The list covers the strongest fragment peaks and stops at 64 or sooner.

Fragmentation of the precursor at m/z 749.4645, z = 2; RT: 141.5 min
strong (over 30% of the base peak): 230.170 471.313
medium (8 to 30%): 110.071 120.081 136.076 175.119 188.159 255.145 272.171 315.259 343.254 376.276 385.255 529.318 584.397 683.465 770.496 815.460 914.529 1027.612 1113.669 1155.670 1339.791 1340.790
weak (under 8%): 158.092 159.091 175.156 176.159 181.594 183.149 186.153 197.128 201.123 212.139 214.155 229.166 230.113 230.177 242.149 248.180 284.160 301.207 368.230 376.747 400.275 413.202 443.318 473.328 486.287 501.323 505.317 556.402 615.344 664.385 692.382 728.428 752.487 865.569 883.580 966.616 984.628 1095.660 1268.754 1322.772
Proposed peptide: (tmt)-IQIVSLTELPR, 0.99
PTMs: a TMT 6/10/11-plex tag on the N-terminus; Chemical formula: C65[13C]4H121N16[15N]O19; Bonds covered: 10 of 10; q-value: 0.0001; Measured neutral mass: 1496.914 Da
What each peak is:
- 175.12: y1
- 272.17: y2
- 385.26: y3
- 615.34: y5
- 728.43: y6
- 815.46: y7
- 914.53: y8
- 1027.61: y9
- 1155.67: y10
- 343.25: b1
- 471.31: b2
- 584.40: b3
- 683.47: b4
- 770.50: b5
- 883.58: b6
- 984.63: b7
- 1113.67: b8
- 158.09: y1-NH3
- 255.15: y2-NH3
- 368.23: y3-NH3
- 752.49: b5-H2O
- 865.57: b6-H2O
- 966.62: b7-H2O
- 1095.66: b8-H2O
- 315.26: a1
- 443.32: a2
- 556.40: a3
- 201.12: int. SL
- 214.16: int. QI-CO
- 242.15: int. QI
- 230.17: whole tag

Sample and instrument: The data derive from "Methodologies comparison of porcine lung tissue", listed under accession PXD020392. Sample origin: Sus scrofa domesticus. The sample: material: lung tissue; tmt mix: control and hydrogen sulfide inhalation lung samples; fraction: fraction 4. The proteins were cleaved with trypsin. Note that the data were acquired on Orbitrap Fusion Lumos with HCD fragmentation.